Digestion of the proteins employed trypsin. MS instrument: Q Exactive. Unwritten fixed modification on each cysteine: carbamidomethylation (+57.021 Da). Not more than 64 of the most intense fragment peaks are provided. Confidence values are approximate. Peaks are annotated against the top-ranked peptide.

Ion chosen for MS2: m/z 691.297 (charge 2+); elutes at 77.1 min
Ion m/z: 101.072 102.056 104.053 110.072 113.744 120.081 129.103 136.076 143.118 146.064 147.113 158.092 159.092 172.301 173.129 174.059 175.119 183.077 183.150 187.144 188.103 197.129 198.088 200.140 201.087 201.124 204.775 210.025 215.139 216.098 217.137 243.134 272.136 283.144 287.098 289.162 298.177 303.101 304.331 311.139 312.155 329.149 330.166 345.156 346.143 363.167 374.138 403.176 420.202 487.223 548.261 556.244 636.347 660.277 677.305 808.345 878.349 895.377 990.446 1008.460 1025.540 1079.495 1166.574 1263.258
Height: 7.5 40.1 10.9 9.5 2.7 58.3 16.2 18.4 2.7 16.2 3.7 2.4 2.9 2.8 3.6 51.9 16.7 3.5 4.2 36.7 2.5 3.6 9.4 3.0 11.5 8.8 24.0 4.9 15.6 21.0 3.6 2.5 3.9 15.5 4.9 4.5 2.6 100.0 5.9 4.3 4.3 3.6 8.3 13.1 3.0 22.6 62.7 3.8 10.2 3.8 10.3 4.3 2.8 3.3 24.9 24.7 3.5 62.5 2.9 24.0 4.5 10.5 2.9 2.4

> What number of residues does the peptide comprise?
It has 11 residues.

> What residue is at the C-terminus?
Arginine (R).

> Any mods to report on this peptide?
Yes. Modification list: acetylation on the N-terminus.

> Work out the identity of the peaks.
y1 +R = 175.119 | y2 +N = 289.162 | y3 +M = 420.202 | y4 +Q = 548.261 | y5 +E = 677.305 | y6 +M = 808.345 | y7 +S = 895.377 | y8 +L = 1008.460 | y9 +A = 1079.495 | b1 +(+42.01)-M = 174.059 | b2 +E = 303.101 | b3 +A = 374.138 | b4 +L = 487.223 | y1-NH3 = 158.092 | y2-NH3 = 272.136 | y3-NH3 = 403.176 | y5-NH3 = 660.277 | y7-NH3 = 878.349 | y8-H2O = 990.446 | b5-H2O = 556.244 | a1 = 146.064 | a3 = 346.143 | int LS-CO = 173.129 | int EA-H2O = 183.077 | int EA = 201.087 | int LS = 201.124 | imm. Q = 101.072 | imm. E = 102.056 | imm. M = 104.053

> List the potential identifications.
(+42.01)-MEALSMEQMNR
Confidence: 0.99

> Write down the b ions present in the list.
b1, b2, b3 and b4.

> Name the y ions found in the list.
y1, y2, y3, y4, y5, y6, y7, y8 and y9.